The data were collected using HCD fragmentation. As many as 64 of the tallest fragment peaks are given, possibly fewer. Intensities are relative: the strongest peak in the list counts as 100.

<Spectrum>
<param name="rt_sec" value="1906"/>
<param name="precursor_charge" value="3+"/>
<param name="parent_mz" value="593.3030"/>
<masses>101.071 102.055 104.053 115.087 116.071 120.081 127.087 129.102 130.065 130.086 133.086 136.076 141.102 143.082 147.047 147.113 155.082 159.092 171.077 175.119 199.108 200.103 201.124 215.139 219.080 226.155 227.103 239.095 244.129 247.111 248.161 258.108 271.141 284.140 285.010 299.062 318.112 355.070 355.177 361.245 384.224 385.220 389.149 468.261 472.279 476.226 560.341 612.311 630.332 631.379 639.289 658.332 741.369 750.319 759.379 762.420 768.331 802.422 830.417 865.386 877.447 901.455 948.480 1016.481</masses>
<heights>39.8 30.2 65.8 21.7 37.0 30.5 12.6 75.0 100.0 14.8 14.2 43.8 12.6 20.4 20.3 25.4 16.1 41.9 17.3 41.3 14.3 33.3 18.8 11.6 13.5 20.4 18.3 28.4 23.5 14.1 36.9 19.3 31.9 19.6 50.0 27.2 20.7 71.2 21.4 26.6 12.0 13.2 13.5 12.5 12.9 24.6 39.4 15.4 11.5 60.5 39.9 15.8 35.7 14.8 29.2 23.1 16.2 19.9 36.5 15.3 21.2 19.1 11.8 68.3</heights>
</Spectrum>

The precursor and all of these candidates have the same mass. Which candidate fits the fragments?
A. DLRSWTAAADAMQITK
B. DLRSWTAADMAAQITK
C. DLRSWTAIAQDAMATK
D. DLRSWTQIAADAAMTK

Answer: B
Matching the b and y ions to the spectrum gives 10 for A, 14 for B, 7 for C and 5 for D.

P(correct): 99%
Marked peaks: y1 +K 147.113, y2 +T 248.161, y3 +I 361.245, y5 +AQ 560.341, y6 +A 631.379, y7 +M 762.420, y8 +D 877.447, y9 +A 948.480, b3 +DLR 385.220, b5 +SW 658.332, b6 +T 759.379, b7 +A 830.417, b8 +A 901.455, b9 +D 1016.481, y1-H2O 129.102, y1-NH3 130.086, y2-NH3^2+ 116.071, y4-NH3 472.279, b6-H2O 741.369, a2 201.124, a5 630.332, a7 802.422, int TAA 244.129, int AAD 258.108, int AAQ 271.141, int ADM 318.112, int AAQI 384.224, int AADM 389.149, imm Q 101.071, imm M 104.053, imm W 159.092
Further peaks fit a co-eluting peptide: APWIEQEGPEYWDR (3+), giving y1 175.119, b3 355.177, b4 468.261, y3 476.226, y4 639.289, y5 768.331, y6 865.386